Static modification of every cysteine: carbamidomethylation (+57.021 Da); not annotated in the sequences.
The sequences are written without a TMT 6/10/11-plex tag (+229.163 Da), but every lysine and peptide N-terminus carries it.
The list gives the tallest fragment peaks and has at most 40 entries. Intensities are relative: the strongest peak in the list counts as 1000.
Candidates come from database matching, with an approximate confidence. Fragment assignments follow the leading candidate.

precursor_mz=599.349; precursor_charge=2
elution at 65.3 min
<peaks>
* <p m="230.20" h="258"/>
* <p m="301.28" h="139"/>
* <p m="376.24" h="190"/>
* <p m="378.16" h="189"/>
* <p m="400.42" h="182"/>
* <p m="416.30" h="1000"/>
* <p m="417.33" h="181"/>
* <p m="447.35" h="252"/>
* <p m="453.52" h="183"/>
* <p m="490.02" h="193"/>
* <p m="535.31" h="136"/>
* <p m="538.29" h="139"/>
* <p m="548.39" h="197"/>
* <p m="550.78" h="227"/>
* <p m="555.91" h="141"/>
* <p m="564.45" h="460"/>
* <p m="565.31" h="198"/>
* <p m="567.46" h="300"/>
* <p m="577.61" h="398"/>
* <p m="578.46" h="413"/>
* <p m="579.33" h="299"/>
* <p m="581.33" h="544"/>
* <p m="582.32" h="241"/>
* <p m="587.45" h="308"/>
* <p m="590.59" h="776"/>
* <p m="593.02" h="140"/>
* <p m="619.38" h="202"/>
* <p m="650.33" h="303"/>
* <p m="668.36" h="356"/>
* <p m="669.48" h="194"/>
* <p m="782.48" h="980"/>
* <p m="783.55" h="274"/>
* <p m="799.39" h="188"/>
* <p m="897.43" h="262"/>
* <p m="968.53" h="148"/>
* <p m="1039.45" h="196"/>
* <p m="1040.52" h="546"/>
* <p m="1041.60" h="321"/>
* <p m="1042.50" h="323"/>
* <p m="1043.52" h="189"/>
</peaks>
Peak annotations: y1+ at 376.24; y2+ at 447.35; y3+ at 548.39; y4+ at 619.38; y5+ at 782.48; y6+ at 897.43; b1+ at 301.28; b2+ at 416.30; b3+ at 579.33; b4+ at 650.33; precursor-H2O++ at 590.59; b2+ isotope at 417.33; y5+ isotope at 783.55
Rank 1: ADYATAK (0.99)
Modifications: only the fixed ones
Chemical formula: C48[13C]8H90N10[15N]2O16
Calculated mass: 1196.6807 Da
Matched intensity: 42%
Bonds covered: 6 of 6
From protein: Neural proliferation differentiation and control protein 1 (NPDC1, Q9NQX5)
Location: 219-225
Organism: Homo sapiens
Observed mass: 1196.683 Da
Order taken from the database: none

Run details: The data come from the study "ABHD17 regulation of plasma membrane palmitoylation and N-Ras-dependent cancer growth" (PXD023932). Sample source (organism): Homo sapiens. Conditions of this sample: strain: OCI-AML3; material: cells. Enzyme: trypsin. The method of fragmentation was CID. Expect fragment mass errors of up to 0.5 m/z.